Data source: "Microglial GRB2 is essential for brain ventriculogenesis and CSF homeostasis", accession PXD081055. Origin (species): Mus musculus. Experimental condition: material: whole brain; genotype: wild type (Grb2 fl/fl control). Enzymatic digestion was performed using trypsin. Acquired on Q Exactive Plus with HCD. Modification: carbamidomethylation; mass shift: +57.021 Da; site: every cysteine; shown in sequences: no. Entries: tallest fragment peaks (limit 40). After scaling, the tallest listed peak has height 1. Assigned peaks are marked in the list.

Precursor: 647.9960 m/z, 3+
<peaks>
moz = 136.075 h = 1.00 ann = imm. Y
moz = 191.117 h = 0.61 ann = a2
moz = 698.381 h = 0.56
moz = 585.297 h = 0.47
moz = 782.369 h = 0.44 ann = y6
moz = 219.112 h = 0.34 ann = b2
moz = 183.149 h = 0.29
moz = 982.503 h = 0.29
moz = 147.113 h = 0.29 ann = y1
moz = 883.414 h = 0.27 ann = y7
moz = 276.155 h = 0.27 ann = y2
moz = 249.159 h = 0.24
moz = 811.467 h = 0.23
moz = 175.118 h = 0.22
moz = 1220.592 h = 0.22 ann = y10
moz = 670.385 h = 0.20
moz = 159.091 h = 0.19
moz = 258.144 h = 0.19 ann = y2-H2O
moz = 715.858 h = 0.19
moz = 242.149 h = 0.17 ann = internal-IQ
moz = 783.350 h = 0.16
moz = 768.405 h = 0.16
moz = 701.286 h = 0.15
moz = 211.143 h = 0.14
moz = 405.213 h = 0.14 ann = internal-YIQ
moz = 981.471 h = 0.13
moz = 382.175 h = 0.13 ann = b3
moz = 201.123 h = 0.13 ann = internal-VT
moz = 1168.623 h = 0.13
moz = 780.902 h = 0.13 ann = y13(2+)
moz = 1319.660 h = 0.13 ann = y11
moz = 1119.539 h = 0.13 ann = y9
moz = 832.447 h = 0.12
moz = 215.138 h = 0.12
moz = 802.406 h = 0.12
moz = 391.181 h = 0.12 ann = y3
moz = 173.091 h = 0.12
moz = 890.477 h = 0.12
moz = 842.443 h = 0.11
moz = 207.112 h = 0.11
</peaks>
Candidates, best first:
* FAYIQVTHVTPFFDEK - confident
Modified residues: none
Precursor mass error: -0.6 ppm
Cleavages seen: 10 of 15
Taxon: Mus musculus
Residues whose order the peaks leave open: F1-A2, I4-Q5, H8-V9, P11-F13